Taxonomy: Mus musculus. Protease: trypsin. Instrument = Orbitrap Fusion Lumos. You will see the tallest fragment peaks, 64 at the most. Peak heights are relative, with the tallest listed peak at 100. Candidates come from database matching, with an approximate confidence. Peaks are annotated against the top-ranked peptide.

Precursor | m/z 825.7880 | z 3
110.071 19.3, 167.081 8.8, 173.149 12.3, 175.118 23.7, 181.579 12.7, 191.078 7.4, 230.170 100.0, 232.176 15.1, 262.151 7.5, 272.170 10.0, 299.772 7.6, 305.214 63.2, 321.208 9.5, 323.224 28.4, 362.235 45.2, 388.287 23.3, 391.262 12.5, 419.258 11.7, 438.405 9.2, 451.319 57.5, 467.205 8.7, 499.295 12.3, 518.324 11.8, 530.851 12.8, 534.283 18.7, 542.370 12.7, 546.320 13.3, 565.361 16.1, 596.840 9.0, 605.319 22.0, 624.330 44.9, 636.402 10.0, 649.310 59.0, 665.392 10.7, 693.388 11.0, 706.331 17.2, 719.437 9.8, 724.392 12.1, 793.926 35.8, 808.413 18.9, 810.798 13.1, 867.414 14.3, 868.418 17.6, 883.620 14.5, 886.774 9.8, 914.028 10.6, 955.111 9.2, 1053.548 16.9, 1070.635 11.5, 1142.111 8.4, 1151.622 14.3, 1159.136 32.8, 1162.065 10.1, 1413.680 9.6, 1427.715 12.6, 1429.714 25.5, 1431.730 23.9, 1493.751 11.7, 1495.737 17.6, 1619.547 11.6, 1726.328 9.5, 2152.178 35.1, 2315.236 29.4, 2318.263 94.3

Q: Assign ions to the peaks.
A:
intact tag	305.214
a1+	391.262
b1+	419.258
y1+	451.319
b2+	534.283
y4++	542.370
b3+	649.310
b4+	706.331
y2+	883.620
y12++	914.028

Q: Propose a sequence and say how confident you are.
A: (tmtpro)-NDDGPSGQTSESLK(tmtpro)K(tmtpro)
Probability correct: 99%

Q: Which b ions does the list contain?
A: b1, b2, b3 and b4.

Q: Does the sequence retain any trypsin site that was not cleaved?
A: 1 left uncut: after K14.

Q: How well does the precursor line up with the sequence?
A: The calculated m/z comes out at 825.7884, for an error of -0.5 ppm.